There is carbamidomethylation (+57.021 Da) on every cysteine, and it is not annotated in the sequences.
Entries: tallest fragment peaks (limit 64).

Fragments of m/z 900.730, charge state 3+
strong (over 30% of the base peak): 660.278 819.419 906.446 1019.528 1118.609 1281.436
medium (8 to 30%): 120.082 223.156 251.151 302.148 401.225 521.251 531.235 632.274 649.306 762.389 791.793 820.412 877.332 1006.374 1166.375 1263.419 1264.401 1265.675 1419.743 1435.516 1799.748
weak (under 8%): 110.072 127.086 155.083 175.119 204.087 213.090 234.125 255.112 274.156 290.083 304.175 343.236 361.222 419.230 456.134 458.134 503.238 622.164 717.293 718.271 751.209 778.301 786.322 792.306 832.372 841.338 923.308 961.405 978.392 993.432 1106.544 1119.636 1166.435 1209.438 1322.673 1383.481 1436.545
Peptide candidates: {"DRCVEGCECDPGFVLSGLQCVSR": "confident, 99%"}
Mods: only the fixed ones; Molecular formula: C108H174N34O39S4; Calculated monoisotopic mass: 2699.1560 Da; Intensity explained: 76%; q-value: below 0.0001; Residues the ladder does not order: D1-V4, C9-D10, V21-S22
Peak identities:
175.119 → y_1
361.222 → y_3
521.251 → y_4
649.306 → y_5
762.389 → y_6
819.419 → y_7
906.446 → y_8
1019.528 → y_9
1118.609 → y_10
1265.675 → y_11
1322.673 → y_12
1419.743 → y_13
531.235 → b_4
660.278 → b_5
717.293 → b_6
877.332 → b_7
1006.374 → b_8
1281.436 → b_10
1435.516 → b_12
791.793 → b_13++
841.338 → b_14++
503.238 → y_4-H2O
632.274 → y_5-NH3
255.112 → b_2-NH3
1263.419 → b_10-H2O
1264.401 → b_10-NH3
127.086 → internal-PG-CO
155.083 → internal-PG
290.083 → internal-CE
302.148 → internal-PGF
120.082 → Imm-F

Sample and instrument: Sample from Sus scrofa domesticus. The study compares the proteome of fresh and frozen-thawed boar spermatozoa taken from the cauda epididymis and from the ejaculate of the same boars, which differ in how well they survive freezing. Four sperm sources (fresh and frozen-thawed, epididymal and ejaculated) were quantified by SWATH with three technical replicates each. The peptides result from digestion with trypsin. For these measurements the instrument was TripleTOF 5600.